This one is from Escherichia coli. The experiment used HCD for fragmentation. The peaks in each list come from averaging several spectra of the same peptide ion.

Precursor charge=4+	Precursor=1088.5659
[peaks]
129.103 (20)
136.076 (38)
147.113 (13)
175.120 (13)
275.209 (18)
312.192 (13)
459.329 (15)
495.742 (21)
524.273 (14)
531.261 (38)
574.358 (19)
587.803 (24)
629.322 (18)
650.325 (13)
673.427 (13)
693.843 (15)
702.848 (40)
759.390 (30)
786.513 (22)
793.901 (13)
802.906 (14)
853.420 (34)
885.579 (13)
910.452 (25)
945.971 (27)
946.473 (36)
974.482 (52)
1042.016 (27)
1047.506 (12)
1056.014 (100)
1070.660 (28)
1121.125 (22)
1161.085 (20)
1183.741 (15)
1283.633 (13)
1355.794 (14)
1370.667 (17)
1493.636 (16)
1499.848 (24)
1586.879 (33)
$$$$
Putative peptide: RISEETHHALTELSTNAGYPITETLSGSGDLGQVLVDAIKK
Estimated confidence: 0.99
Modified residues: none | From protein: Universal stress protein A (uspA, P0AED0) | Taxon: Escherichia coli | Order not shown by the fragments: R1-H7, T11-E12, T15-N16, P20-I21, T22-L25, G27-S28, G29-D30, G32-Q33, A38-I39
Fragment annotation: y1+ (147.113), y2+ (275.209), y4+ (459.329), y5+ (574.358), y6+ (673.427), y7+ (786.513), y8+ (885.579), y10+ (1070.660), y11+ (1183.741), y13+ (1355.794), y15+ (1499.848), y16+ (1586.879), y22++ (1121.125), b7+ (853.420), b8++ (495.742), b9++ (531.261), b10++ (587.803), b12++ (702.848), b13++ (759.390), b14++ (802.906), b16++ (910.452), b17++ (945.971), b18++ (974.482), b19++ (1056.014), b21++ (1161.085), y1-H2O+ (129.103), b11-H2O++ (629.322), b12-H2O++ (693.843), b14-H2O++ (793.901), b19-NH3++ (1047.506), int(PIT) (312.192), Y immonium (136.076), b17++ 13C (946.473)